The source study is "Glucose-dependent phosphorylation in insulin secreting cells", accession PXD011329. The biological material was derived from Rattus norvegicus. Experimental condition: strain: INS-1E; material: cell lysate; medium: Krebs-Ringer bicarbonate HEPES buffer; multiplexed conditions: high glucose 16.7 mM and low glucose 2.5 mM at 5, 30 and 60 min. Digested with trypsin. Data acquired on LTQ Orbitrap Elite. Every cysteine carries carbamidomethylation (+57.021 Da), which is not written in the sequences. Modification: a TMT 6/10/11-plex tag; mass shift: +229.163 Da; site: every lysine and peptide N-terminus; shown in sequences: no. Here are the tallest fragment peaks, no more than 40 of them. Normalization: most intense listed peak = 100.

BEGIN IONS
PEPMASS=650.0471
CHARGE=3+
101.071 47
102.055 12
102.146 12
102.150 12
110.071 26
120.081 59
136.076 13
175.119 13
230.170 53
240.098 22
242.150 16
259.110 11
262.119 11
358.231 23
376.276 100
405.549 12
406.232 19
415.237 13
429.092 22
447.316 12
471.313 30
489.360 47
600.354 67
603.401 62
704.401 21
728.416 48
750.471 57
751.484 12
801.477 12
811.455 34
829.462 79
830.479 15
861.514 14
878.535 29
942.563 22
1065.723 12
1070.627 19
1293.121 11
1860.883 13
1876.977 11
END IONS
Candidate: QLEQTLQQFNIK
Certainty: confident, 99%
PTMs: only the fixed ones; Formula: C82[13C]8H148N20[15N]2O25; Intensity explained: 70%
Annotation:
376.276 y1
829.462 b5
600.354 b3
603.401 y3
120.081 imm F
750.471 y4
230.170 tag ion
728.416 b4
101.071 imm Q
489.360 y2
811.455 b5-H2O
471.313 b2
878.535 y5
358.231 b1
242.150 int. LQ
861.514 y5-NH3
102.055 imm E
262.119 int. FN